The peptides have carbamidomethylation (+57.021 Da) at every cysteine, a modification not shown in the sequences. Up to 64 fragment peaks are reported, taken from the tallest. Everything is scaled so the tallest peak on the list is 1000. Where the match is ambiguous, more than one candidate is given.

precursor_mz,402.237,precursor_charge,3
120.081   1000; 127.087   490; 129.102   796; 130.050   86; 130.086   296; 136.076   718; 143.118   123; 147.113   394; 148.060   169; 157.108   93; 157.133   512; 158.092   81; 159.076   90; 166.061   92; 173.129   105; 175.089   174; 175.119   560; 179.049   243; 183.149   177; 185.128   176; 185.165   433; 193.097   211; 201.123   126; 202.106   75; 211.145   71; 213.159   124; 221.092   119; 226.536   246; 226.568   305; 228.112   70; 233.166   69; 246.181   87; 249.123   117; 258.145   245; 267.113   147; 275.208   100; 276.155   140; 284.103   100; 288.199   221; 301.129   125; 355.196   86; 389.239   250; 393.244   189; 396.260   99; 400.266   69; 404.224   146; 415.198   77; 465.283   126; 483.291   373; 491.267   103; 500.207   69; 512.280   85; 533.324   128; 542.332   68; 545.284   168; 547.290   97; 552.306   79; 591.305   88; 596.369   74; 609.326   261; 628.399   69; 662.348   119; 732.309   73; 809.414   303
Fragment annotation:
147.113 y1
276.155 y2
389.239 y3
552.306 y4
609.326 y5
396.260 b4
483.291 b5
596.369 b6
465.283 b9(2+)
129.102 y1-H2O
130.086 y1-NH3
258.145 y2-H2O
591.305 y5-H2O
355.196 int. PIGS
136.076 imm. Y
Candidates, best first: {"KPIGSLGYLEK": 0.99}
Modifications: none
Calculated monoisotopic mass: 1203.6863 Da
Explained intensity: 32%
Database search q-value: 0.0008
Protein match: Nicotinate-nucleotide--dimethylbenzimidazole phosphoribosyltransferase (cobT, H9UE14)
Taxon: Fervidobacterium pennivorans
Neutral mass: 1203.689 Da
Peptide ends: one end was not made by the enzyme
Residues the ladder does not order: K1-G4

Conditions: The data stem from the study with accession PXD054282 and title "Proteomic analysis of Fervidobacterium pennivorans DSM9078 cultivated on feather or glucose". Species of origin: Fervidobacterium pennivorans DSM 9078. Experimental condition: strain: DSM 9078; genome: CP003260. Proteolysis was carried out with trypsin. Mass spectrometer used: Orbitrap Exploris 480.